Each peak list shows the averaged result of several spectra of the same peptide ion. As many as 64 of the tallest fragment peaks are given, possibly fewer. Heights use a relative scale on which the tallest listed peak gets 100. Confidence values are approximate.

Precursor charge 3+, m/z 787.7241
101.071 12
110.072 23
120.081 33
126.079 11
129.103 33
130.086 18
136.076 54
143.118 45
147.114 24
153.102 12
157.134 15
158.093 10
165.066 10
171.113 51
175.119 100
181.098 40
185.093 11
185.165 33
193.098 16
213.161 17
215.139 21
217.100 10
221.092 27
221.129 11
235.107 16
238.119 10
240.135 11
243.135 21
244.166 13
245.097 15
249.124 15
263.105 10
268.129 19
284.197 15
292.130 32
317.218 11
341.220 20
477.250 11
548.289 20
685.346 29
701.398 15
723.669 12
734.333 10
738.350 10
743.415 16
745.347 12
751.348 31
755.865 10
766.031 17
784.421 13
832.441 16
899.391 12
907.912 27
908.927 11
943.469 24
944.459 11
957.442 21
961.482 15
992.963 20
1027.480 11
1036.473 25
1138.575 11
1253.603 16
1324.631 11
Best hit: AVLEGVGYALADGM[Oxidation]DVVHAC[Carbamidomethyl]GIK
Est. probability: 0.90
Modifications: oxidation on M14 and carbamidomethylation on C20; Matched intensity: 36%; Taxon: Escherichia coli; Order taken from the database: A1-V2, E4-A9, L10-V16, G21-I22
Annotation: y1 +K = 147.114, y3 +GI = 317.218, y4 +C[Carbamidomethyl] = 477.250, y5 +A = 548.289, y6 +H = 685.346, y7 +V = 784.421, y14 2+ = 751.348, b2 +AV = 171.113, b3 +L = 284.197, y1-H2O = 129.103, y1-NH3 = 130.086, y11-CH4SO = 1138.575, y12-CH4SO = 1253.603, y13-CH4SO = 1324.631, b2-H2O = 153.102, a2 = 143.118, int. GYA = 292.130, imm(H) = 110.072, imm(Y) = 136.076

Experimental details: Taxon: Escherichia coli. Dissociation method: HCD.